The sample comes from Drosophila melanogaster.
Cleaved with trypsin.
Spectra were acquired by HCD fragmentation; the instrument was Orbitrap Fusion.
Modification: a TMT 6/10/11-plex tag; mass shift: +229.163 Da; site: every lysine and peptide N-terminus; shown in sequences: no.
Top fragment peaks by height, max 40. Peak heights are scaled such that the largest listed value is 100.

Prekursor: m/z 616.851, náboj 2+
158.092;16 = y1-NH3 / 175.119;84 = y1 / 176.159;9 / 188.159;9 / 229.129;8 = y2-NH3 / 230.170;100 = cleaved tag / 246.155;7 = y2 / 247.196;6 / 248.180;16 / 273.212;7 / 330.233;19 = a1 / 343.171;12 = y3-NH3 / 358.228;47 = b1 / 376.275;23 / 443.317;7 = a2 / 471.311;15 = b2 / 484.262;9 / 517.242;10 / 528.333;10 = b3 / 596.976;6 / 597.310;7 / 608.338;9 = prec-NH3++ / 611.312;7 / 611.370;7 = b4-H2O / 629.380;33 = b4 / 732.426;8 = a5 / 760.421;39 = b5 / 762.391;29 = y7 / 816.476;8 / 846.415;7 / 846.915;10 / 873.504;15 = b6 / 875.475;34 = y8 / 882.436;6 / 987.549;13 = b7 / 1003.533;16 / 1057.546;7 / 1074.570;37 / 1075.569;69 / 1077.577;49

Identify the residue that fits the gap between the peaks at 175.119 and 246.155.
Gap 71.036: alanine (A), residue mass 71.037.

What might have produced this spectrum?
QIGTMLNAR
Estimated confidence: 99%
Lower-ranked matches: none close

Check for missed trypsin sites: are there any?
No, none.